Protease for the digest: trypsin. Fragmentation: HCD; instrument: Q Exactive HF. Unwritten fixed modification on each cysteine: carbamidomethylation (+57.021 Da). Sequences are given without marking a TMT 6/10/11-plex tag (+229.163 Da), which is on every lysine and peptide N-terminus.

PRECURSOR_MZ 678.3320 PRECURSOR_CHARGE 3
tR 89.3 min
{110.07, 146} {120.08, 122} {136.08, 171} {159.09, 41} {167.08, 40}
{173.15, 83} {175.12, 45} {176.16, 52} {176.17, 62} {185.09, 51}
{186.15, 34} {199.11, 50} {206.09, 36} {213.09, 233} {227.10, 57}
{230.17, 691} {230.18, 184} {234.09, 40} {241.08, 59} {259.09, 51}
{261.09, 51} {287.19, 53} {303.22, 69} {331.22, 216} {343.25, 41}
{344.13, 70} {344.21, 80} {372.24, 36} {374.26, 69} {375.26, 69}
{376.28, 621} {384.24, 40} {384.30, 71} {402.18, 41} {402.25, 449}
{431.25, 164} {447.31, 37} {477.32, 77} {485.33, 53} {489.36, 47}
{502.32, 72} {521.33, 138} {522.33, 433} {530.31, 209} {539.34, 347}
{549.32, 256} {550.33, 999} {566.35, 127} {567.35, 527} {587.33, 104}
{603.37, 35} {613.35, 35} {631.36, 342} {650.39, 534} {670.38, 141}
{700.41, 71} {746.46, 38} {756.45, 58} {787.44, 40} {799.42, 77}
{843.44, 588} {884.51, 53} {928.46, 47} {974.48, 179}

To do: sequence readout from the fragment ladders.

The precursor is at m/z 678.3320, its charge is 3+, and its neutral mass is 2031.974 Da.

y-ion series, C-terminus onward, starting at 19.018 (water plus a proton):
y1 376.28: +357.26 = K(+229.16)
y2 539.34: +163.06 = Y
y3 670.38: +131.04 = M
y4 799.42: +129.04 = E
y5 928.46: +129.04 = E
Between the last y ion and the whole peptide (MH+): 1104.52 = an unread stretch

Take a proton (1.007) as the start and read the b series from the N-terminus:
b1 344.21: +343.20 = N with the terminal +229.16
b2 431.25: +87.04 = S
b3 530.31: +99.06 = V
b4 631.36: +101.05 = T
b6 843.44: +212.08 = a mass that would fit D + P
b7 974.48: +131.04 = M

The complement of y 928.46 lies 131.05 from b 974.48: M

From these steps alone: NSVT[gap 212.08]MMEEMYK.

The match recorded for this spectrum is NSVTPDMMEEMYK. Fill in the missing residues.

212.08 = PD (calculated 212.080)
Whole peptide: calculated 2031.972 Da, measured 2031.974.

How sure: confident
Ion assignments:
- 230.17: cleaved tag
- 376.28: y1
- 843.44: b6
- 539.34: y2
- 631.36: b4
- 530.31: b3
- 974.48: b7
- 136.08: Imm-Y
- 431.25: b2
- 670.38: y3
- 521.33: y2-H2O
- 344.21: b1
- 799.42: y4
- 502.32: a3
- 344.13: int(PDM)
- 928.46: y5
- 603.37: a4
- 613.35: b4-H2O